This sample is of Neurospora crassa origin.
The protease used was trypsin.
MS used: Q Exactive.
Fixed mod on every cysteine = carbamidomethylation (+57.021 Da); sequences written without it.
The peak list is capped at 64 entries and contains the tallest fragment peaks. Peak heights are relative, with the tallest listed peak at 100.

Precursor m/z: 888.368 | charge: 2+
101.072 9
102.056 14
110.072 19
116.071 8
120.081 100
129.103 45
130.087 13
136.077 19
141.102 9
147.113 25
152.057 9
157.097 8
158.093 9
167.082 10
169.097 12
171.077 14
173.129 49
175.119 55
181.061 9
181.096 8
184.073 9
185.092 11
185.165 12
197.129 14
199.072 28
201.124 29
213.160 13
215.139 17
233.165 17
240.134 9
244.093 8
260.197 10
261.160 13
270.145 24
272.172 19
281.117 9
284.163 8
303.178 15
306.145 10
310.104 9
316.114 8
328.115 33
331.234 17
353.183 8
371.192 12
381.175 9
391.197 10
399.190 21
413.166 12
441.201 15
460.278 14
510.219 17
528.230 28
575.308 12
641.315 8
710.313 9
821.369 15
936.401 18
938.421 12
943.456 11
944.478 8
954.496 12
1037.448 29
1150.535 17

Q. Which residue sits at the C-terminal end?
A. Lysine, written K.

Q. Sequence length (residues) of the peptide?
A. Residues: 15.

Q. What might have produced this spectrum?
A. {"SLS[Phospho]EELTDMDDEALK": "fairly confident"}

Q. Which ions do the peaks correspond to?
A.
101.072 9 ?
102.056 14 immonium E
110.072 19 ?
116.071 8 ?
120.081 100 ?
129.103 45 y1-H2O
130.087 13 y1-NH3
136.077 19 ?
141.102 9 ?
147.113 25 y1
152.057 9 ?
157.097 8 ?
158.093 9 ?
167.082 10 ?
169.097 12 ?
171.077 14 ?
173.129 49 a2
175.119 55 ?
181.061 9 ?
181.096 8 ?
184.073 9 ?
185.092 11 ?
185.165 12 ?
197.129 14 ?
199.072 28 ?
201.124 29 b2
213.160 13 ?
215.139 17 ?
233.165 17 ?
240.134 9 ?
244.093 8 ?
260.197 10 y2
261.160 13 ?
270.145 24 b3-H3PO4
272.172 19 ?
281.117 9 ?
284.163 8 ?
303.178 15 ?
306.145 10 ?
310.104 9 ?
316.114 8 DEA internal
328.115 33 ?
331.234 17 y3
353.183 8 ?
371.192 12 ?
381.175 9 ?
391.197 10 ?
399.190 21 b4-H3PO4
413.166 12 ?
441.201 15 ?
460.278 14 y4
510.219 17 y9-H2O 2+
528.230 28 b5-H3PO4
575.308 12 y5
641.315 8 b6-H3PO4
710.313 9 ?
821.369 15 y7
936.401 18 y8
938.421 12 ?
943.456 11 ?
944.478 8 ?
954.496 12 ?
1037.448 29 y9
1150.535 17 y10

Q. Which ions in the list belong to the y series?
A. y1, y2, y3, y4, y5, y7, y8, y9 and y10.

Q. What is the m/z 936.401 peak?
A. The ion y8 accounts for m/z 936.401: the last 8 residues (DMDDEALK), charge 1+.